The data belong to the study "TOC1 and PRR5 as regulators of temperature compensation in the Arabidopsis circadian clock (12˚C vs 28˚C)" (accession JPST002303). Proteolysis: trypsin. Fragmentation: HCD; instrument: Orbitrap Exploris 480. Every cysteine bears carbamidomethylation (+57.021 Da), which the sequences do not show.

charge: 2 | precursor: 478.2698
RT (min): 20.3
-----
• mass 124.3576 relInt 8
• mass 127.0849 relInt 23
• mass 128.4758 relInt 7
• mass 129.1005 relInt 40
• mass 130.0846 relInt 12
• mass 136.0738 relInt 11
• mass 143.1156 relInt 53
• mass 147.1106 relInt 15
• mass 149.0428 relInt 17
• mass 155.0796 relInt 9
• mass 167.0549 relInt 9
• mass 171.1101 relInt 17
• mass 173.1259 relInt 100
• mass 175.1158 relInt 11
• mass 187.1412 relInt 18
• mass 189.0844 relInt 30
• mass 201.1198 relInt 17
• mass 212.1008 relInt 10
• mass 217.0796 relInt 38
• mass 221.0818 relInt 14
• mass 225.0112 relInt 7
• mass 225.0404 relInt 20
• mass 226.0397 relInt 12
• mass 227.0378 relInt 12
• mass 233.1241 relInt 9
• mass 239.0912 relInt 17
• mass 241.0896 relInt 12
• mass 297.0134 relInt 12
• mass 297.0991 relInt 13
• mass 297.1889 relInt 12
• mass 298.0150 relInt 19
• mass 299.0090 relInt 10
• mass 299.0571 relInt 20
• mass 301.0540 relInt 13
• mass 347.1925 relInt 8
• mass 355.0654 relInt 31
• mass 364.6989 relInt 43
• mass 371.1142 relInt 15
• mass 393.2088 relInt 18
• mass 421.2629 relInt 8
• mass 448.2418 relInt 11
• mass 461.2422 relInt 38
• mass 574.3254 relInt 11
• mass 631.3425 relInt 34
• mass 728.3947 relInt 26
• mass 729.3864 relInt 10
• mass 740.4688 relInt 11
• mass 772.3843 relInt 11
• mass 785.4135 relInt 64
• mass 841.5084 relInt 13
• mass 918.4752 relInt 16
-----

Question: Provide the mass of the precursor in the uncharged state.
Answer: 954.525 Da, i.e. (m/z − 1.00728) × 2.

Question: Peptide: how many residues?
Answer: Its length is 10 residues.

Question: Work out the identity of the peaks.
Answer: {"175.1158": "y1 +R", "461.2422": "y4 +NTA", "574.3254": "y5 +L", "631.3425": "y6 +G", "728.3947": "y7 +P", "364.6989": "y7 2+", "785.4135": "y8 +G", "393.2088": "y8 2+", "171.1101": "b2 +AV", "143.1156": "a2", "212.1008": "int. GPG"}

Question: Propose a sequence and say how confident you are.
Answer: AVGPGLNTAR
Confidence: 0.99
Not ruled out: nothing close